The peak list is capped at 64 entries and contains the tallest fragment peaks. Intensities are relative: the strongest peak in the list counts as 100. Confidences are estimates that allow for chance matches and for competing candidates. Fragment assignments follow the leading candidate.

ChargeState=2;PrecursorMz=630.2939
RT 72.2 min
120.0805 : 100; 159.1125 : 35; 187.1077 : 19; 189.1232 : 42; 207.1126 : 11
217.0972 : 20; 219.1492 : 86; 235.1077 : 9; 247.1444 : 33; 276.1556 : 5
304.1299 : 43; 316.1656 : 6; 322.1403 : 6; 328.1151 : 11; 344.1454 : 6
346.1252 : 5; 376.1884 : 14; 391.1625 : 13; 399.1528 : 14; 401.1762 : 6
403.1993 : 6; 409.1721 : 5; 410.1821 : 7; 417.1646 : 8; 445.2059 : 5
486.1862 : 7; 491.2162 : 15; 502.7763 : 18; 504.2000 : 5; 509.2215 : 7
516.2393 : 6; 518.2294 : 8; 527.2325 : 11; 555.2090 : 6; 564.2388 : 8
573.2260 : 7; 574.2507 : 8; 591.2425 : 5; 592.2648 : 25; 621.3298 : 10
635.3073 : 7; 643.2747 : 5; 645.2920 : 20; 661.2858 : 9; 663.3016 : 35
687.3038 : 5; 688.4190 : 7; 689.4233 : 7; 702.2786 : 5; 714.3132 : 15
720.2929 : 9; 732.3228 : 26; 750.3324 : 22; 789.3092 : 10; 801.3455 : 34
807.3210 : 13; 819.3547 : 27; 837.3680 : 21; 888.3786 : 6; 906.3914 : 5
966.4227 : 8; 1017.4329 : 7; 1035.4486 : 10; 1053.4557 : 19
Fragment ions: y2 +VA (189.1232), y3 +S (276.1556), b2 +FV (247.1444), b3 +E (376.1884), b4 +D (491.2162), b5 +T (592.2648), b6 +A (663.3016), b7 +S (750.3324), b8 +S (837.3680), b5-H2O (574.2507), b6-H2O (645.2920), b7-H2O (732.3228), b8-H2O (819.3547), b9-H2O (966.4227), b10-H2O (1053.4557), a2 (219.1492), a6 (635.3073), internal-SV-CO (159.1125), internal-SV (187.1077), internal-SF-CO (207.1126), internal-SF-H2O (217.0972), internal-SF (235.1077), internal-SSF-H2O (304.1299), internal-SSF (322.1403), internal-EDT-H2O (328.1151), internal-VED (344.1454), internal-EDT (346.1252), internal-SSFS (409.1721), internal-EDTA (417.1646), immonium F (120.0805)
Putative IDs:
- FVEDTASSFSVA, probability 99%
Calculated mass: 1258.5717 Da
Precursor error: +1.2 ppm
Explained intensity: 70%
Cleavages seen: 9 of 11
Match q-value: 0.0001
Organism: Pisum sativum
Residues the ladder does not order: F1-V2, V11-A12

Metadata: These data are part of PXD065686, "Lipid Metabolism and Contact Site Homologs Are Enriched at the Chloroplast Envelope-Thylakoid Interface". Sample source (organism): Lathyrus oleraceus. Sample details: material: chloroplast membrane fraction; extract: sucrose gradient membrane fraction, in-gel tryptic digest. Protease used: trypsin. Run on Orbitrap Eclipse.